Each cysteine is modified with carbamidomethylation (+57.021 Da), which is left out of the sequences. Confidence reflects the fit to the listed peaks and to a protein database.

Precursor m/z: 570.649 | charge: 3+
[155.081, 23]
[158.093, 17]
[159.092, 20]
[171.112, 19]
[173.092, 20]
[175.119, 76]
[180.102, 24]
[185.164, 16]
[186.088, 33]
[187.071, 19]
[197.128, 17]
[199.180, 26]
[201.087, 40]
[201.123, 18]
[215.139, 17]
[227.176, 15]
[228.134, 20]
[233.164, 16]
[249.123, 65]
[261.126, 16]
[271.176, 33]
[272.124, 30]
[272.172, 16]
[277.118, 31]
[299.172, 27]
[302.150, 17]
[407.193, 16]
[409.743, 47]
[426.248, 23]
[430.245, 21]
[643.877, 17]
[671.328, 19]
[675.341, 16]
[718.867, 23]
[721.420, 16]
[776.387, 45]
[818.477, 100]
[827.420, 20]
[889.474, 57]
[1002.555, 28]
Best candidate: AGGLLM[+15.9949]YGIPGFKLEK
Confidence: 90%
Close rivals: none
Modifications: oxidation on M6; Molecular formula: C80H128N18O21S; Matched intensity: 30%; Bonds covered: 4 of 15; Species: Ruegeria pomeroyi; Stretches of unproven order: A1-G3, L5-I9, G11-K16
Assigned peaks: 818.477 = y7, 409.743 = y7^2+, 271.176 = a4, 186.088 = b3, 299.172 = b4, 430.245 = internal PGFK, 228.134 = internal GGL, 158.093 = a3, 302.150 = internal PGF, 721.420 = y6

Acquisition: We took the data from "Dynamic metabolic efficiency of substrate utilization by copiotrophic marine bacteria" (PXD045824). Species in the dataset: Alteromonas macleodii and Ruegeria pomeroyi DSS-3. Digestion: trypsin. Recorded on Orbitrap Fusion.